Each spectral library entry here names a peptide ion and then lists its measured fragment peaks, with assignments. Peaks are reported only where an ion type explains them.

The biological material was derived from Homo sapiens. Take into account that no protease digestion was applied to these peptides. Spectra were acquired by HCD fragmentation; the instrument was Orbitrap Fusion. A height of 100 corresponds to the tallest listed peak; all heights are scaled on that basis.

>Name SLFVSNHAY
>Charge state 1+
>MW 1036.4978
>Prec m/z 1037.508
mz: 110.0714 i: 69 assignment: imm H
mz: 120.0814 i: 62 assignment: imm F
mz: 173.1299 i: 31 assignment: a2
mz: 201.1239 i: 40 assignment: b2
mz: 209.1044 i: 65 assignment: internal-HA
mz: 224.1155 i: 15 assignment: internal-NH-CO
mz: 252.1098 i: 39 assignment: internal-NH
mz: 334.1791 i: 11 assignment: internal-FVS
mz: 339.1429 i: 45 assignment: internal-SNH
mz: 348.1924 i: 78 assignment: b3
mz: 390.1771 i: 95 assignment: y3
mz: 410.1788 i: 34 assignment: internal-SNHA
mz: 447.2602 i: 21 assignment: b4
mz: 487.1942 i: 12 assignment: y4-NH3
mz: 504.2171 i: 27 assignment: y4
mz: 574.2314 i: 26 assignment: y5-NH3
mz: 591.2549 i: 58 assignment: y5
mz: 690.3188 i: 23 assignment: y6
mz: 757.4006 i: 61 assignment: a7
mz: 785.3973 i: 100 assignment: b7
mz: 828.4421 i: 22 assignment: a8
mz: 837.4013 i: 15 assignment: y7
mz: 839.4046 i: 24 assignment: b8-NH3
mz: 856.4302 i: 72 assignment: b8
mz: 1019.5005 i: 19 assignment: precursor-H2O
mz: 1020.4804 i: 49 assignment: precursor-NH3
END
Certainty: 99%

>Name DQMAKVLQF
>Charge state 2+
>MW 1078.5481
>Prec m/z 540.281
mz: 84.0447 i: 28 assignment: imm Q-NH3
mz: 84.0813 i: 10 assignment: imm K-NH3
mz: 86.0970 i: 24 assignment: imm L/I
mz: 88.0400 i: 20 assignment: a1
mz: 101.0719 i: 17 assignment: imm Q
mz: 120.0809 i: 42 assignment: imm F
mz: 166.0866 i: 58 assignment: y1
mz: 226.0837 i: 23 assignment: b2-H2O
mz: 227.0677 i: 23 assignment: b2-NH3
mz: 244.0936 i: 100 assignment: b2
mz: 276.1363 i: 26 assignment: y2-H2O
mz: 277.1190 i: 21 assignment: y2-NH3
mz: 294.1465 i: 13 assignment: y2
mz: 331.1804 i: 16 assignment: internal-MAK
mz: 375.1354 i: 16 assignment: b3
mz: 430.2496 i: 16 assignment: internal-MAKV
mz: 446.1725 i: 13 assignment: b4
mz: 634.3943 i: 10 assignment: y5
mz: 673.3386 i: 16 assignment: b6
mz: 705.4347 i: 24 assignment: y6
mz: 786.4248 i: 19 assignment: b7
mz: 836.4804 i: 38 assignment: y7
END
Certainty: 99%

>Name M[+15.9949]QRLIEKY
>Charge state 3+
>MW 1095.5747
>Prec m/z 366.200
mz: 84.0446 i: 25 assignment: imm E-H2O
mz: 84.0809 i: 33 assignment: imm K-NH3
mz: 86.0966 i: 56 assignment: imm L/I
mz: 101.0710 i: 10 assignment: imm Q
mz: 102.0556 i: 8 assignment: imm E
mz: 136.0760 i: 100 assignment: imm Y
mz: 182.0815 i: 27 assignment: y1
mz: 216.6074 i: 5 assignment: b3(2+)
mz: 268.1422 i: 7 assignment: y4-NH3(2+)
mz: 293.1508 i: 6 assignment: y2-NH3
mz: 310.1767 i: 16 assignment: y2
mz: 411.2470 i: 4 assignment: y6(2+)
mz: 421.2093 i: 18 assignment: y3-H2O
mz: 432.2050 i: 8 assignment: b3
mz: 439.2188 i: 12 assignment: y3
mz: 458.2543 i: 6 assignment: b7(2+)
mz: 466.7670 i: 15 assignment: y7-NH3(2+)
END
Certainty: 99%

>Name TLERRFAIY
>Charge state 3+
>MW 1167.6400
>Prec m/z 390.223
mz: 84.0453 i: 6 assignment: imm E-H2O
mz: 86.0966 i: 31 assignment: imm L/I
mz: 136.0760 i: 100 assignment: imm Y
mz: 182.0814 i: 46 assignment: y1
mz: 187.1454 i: 19 assignment: a2
mz: 215.1394 i: 6 assignment: b2
mz: 328.6955 i: 17 assignment: b5(2+)
mz: 402.2317 i: 23 assignment: b6(2+)
mz: 428.7450 i: 8 assignment: b7-H2O(2+)
mz: 437.7493 i: 73 assignment: b7(2+)
mz: 477.7648 i: 12 assignment: y7(2+)
mz: 494.2892 i: 12 assignment: b8(2+)
mz: 534.2999 i: 16 assignment: y8(2+)
mz: 857.4578 i: 7 assignment: b7-NH3
END
Certainty: 99%

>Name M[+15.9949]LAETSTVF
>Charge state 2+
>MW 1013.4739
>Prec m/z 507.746
mz: 120.0811 i: 96 assignment: imm F
mz: 166.0867 i: 100 assignment: y1
mz: 233.1328 i: 9 assignment: a2
mz: 261.1277 i: 19 assignment: b2
mz: 265.1547 i: 7 assignment: y2
mz: 302.1359 i: 4 assignment: internal-AET
mz: 332.1650 i: 14 assignment: b3
mz: 397.2107 i: 2 assignment: b4-CH4SO
mz: 461.2071 i: 13 assignment: b4
mz: 544.2465 i: 12 assignment: b5-H2O
mz: 562.2551 i: 23 assignment: b5
mz: 631.2742 i: 8 assignment: b6-H2O
mz: 649.2935 i: 2 assignment: b6
mz: 732.3239 i: 17 assignment: b7-H2O
mz: 750.3398 i: 3 assignment: b7
END
Certainty: 99%

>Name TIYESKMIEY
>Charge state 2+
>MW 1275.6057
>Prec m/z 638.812
mz: 136.0758 i: 19 assignment: imm Y
mz: 182.0817 i: 17 assignment: y1
mz: 187.1444 i: 100 assignment: a2
mz: 198.1246 i: 2 assignment: internal-SK-H2O
mz: 215.1402 i: 18 assignment: b2
mz: 216.1357 i: 8 assignment: internal-SK
mz: 293.1140 i: 16 assignment: y2-H2O
mz: 378.2011 i: 3 assignment: b3
mz: 380.1461 i: 5 assignment: internal-YES
mz: 476.2203 i: 4 assignment: internal-ESKM
mz: 508.2442 i: 4 assignment: internal-YESK
mz: 752.3668 i: 13 assignment: y6-H2O
mz: 770.3784 i: 9 assignment: y6
mz: 853.4065 i: 5 assignment: b7
mz: 881.4081 i: 14 assignment: y7-H2O
mz: 899.4208 i: 6 assignment: y7
mz: 1062.4877 i: 20 assignment: y8
END
Certainty: 99%